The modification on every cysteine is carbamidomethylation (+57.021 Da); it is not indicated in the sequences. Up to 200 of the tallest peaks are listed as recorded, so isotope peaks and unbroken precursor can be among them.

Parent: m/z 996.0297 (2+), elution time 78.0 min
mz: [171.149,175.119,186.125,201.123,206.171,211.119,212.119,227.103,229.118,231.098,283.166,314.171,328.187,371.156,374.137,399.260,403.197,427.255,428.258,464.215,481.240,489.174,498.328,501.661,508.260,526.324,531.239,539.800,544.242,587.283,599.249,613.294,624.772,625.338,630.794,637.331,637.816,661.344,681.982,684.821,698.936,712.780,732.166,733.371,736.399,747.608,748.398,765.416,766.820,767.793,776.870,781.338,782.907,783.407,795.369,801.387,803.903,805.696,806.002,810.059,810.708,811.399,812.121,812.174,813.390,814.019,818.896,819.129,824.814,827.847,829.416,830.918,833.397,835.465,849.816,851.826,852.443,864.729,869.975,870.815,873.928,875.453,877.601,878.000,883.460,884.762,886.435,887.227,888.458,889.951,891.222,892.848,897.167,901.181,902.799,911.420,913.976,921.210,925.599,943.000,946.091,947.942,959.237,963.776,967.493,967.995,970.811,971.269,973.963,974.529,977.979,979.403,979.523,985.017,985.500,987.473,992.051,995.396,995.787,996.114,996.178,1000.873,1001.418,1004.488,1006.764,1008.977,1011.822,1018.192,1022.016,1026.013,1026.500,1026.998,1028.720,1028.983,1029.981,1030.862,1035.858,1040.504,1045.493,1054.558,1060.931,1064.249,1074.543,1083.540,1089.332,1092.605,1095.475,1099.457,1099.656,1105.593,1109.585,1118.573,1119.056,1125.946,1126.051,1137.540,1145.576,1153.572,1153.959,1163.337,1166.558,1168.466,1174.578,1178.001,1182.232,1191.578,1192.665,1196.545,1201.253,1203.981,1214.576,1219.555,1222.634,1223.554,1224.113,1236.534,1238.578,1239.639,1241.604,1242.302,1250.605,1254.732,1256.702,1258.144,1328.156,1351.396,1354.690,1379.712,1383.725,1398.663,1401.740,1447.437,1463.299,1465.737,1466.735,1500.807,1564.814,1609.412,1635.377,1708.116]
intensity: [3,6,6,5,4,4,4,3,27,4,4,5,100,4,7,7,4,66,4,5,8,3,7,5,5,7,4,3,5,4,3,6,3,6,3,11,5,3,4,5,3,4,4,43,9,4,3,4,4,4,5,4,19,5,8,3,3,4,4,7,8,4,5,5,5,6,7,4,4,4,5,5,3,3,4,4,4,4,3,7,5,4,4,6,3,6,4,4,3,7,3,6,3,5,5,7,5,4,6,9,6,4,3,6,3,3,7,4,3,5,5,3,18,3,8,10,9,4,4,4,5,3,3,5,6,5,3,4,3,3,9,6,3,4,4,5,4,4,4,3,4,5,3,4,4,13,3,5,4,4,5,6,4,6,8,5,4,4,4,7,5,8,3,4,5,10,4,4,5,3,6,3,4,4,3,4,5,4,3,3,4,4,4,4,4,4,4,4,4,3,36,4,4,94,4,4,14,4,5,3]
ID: DLVVVPEM[Oxidation]IGSVVGVYNGK 99%
Precursor mass error: +0.2 ppm | Source protein: Ribosomal protein RPS15 (TGRH88_024580, A0A7J6K8A0) | Taxon: Toxoplasma gondii | Neutral mass: 1990.045 Da | Order not shown by the fragments: D1-L2, P6-E7, G10-S11, G14-V15, Y16-K19
Marked peaks: 328.187: b3 | 1465.737: y14 | 427.255: b4 | 733.371: y14 2+ | 1401.740: y14-CH4SO | 229.118: b2 | 782.907: y15 2+ | 979.523: y10 | 1564.814: y15 | 1092.605: y11 | 637.331: y6 | 736.399: y7 | 481.240: y4 | 498.328: a5 | 374.137: internal PEM[Oxidation] | 526.324: b5 | 399.260: a4 | 186.125: y2-H2O | 201.123: a2 | 464.215: y4-NH3 | 544.242: internal PEM[Oxidation]IG | 783.407: y15 2+ isotope | 1500.807: y15-CH4SO | 1239.639: y12 | 1466.735: y14 isotope | 428.258: b4 isotope | 227.103: internal PE | 835.465: y8

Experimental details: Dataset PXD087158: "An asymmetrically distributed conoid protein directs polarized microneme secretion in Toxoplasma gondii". The biological material was derived from Toxoplasma gondii ME49. Proximity-labelling proteomics in Toxoplasma gondii to map protein neighbourhoods of the inner conoid. CF5-TurboID samples were compared with cytosolic TurboID controls, and N- and C-terminal ICAT TurboID fusions were compared with matching controls, with two to three biological replicates each. Sample details: extract: streptavidin enrichment of biotinylated proteins, in-gel tryptic digest. The proteins had been digested by trypsin.